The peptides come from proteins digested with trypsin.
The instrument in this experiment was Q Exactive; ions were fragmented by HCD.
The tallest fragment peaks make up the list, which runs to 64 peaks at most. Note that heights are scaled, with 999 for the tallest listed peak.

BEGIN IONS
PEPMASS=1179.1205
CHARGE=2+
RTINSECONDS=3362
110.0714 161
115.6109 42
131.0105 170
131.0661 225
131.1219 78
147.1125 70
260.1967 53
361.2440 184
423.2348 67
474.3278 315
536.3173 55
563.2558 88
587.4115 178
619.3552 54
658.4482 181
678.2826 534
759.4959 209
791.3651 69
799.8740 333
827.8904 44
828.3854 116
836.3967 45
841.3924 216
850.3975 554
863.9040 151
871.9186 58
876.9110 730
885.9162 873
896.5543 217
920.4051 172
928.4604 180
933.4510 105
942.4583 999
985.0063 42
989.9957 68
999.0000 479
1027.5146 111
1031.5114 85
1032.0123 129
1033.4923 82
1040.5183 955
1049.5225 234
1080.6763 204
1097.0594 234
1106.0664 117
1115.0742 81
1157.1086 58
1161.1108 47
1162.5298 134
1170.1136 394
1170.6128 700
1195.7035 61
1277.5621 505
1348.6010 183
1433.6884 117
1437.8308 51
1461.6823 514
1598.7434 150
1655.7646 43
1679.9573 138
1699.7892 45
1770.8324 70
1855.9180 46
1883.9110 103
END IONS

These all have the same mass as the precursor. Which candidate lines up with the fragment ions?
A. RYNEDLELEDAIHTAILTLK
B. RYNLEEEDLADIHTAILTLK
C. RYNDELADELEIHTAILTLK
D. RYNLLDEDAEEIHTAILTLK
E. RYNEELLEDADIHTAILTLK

Candidate A: RYNEDLELEDAIHTAILTLK.

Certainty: very high, 99%
Ion assignments: 942.4583 [b16++] | 1040.5183 [b18-H2O++] | 885.9162 [b15++] | 876.9110 [b15-H2O++] | 1170.6128 [precursor-NH3++] | 850.3975 [b14++] | 678.2826 [b5+] | 1461.6823 [b12+] | 1277.5621 [b10+] | 999.0000 [b17++] | 1170.1136 [precursor-H2O++] | 799.8740 [b13++] | 474.3278 [y4+] | 1049.5225 [b18++] | 1097.0594 [b19-H2O++] | 896.5543 [y8+] | 841.3924 [b14-H2O++] | 759.4959 [y7+] | 1080.6763 [y10+] | 361.2440 [y3+] | 1348.6010 [b11+] | 658.4482 [y6+] | 587.4115 [y5+] | 920.4051 [b7+] | 110.0714 [imm(H)] | 1598.7434 [b13+] | 1679.9573 [y15+] | 1162.5298 [b9+] | 1433.6884 [a12+] | 1106.0664 [b19++] | 933.4510 [b16-H2O++] | 1883.9110 [b16+] | 563.2558 [b4+] | 1033.4923 [b8+] | 1770.8324 [b15+] | 147.1125 [y1+] | 791.3651 [b6+] | 989.9957 [b17-H2O++] | 423.2348 [internal AIHT] | 1195.7035 [y11+] | 260.1967 [y2+] | 1437.8308 [y13+] | 1855.9180 [a16+] | 1699.7892 [b14+]